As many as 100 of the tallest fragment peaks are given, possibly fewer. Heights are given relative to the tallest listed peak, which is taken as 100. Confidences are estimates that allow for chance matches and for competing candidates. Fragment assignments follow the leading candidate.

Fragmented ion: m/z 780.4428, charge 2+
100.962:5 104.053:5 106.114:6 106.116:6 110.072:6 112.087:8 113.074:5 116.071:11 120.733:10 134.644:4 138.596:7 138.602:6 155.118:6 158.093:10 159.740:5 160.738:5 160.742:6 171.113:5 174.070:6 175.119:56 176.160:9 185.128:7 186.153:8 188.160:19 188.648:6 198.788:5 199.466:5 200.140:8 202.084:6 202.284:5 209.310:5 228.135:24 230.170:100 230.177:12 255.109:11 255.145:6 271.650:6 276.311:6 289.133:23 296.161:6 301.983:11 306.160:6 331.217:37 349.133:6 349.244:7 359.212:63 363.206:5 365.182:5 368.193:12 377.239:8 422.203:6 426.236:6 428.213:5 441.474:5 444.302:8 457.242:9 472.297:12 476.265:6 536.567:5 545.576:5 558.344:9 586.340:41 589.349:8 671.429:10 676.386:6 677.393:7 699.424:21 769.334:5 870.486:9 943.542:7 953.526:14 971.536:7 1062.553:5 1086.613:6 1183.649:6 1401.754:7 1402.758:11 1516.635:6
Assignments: 175.12 = y1, 306.16 = y2, 476.27 = y4, 589.35 = y5, 359.21 = b1, 472.30 = b2, 586.34 = b3, 699.42 = b4, 870.49 = b6, 971.54 = b7, 158.09 = y1-NH3, 289.13 = y2-NH3, 953.53 = b7-H2O, 331.22 = a1, 444.30 = a2, 558.34 = a3, 671.43 = a4, 943.54 = a7, 104.05 = imm(M), 112.09 = imm(R-NH3), 230.17 = cleaved tag
Top hit: (tmt)-EININGTIAVMR
Conf.: 0.99
Not ruled out: none close
Modified residues: a TMT 6/10/11-plex tag on the N-terminus
Elemental formula: C64[13C]4H119N18[15N]O20S
Theoretical neutral mass: 1558.8704 Da
Mass error: +0.4 ppm
Intensity explained: 53%
Backbone bonds with an ion: 9 of 11
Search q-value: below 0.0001
Protein match: DNA damage-binding protein 1 (pic, Q9XYZ5)
Position in protein: 54-65
Organism: Drosophila melanogaster
Residues the ladder does not order: N5-G6, A9-V10

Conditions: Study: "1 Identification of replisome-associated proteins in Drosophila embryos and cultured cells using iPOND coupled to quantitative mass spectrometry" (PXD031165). Sample from Drosophila melanogaster. EdU pulse (about 10 min) or thymidine chase (30 min), formaldehyde fixation, click biotinylation, streptavidin capture; trypsin digestion, TMT10plex labelling, MudPIT LC-MS/MS on Exploris 480 (embryos) or Q Exactive HF (S2 cells), Proteome Discoverer search results. The sample was digested using trypsin. Fragmentation = HCD.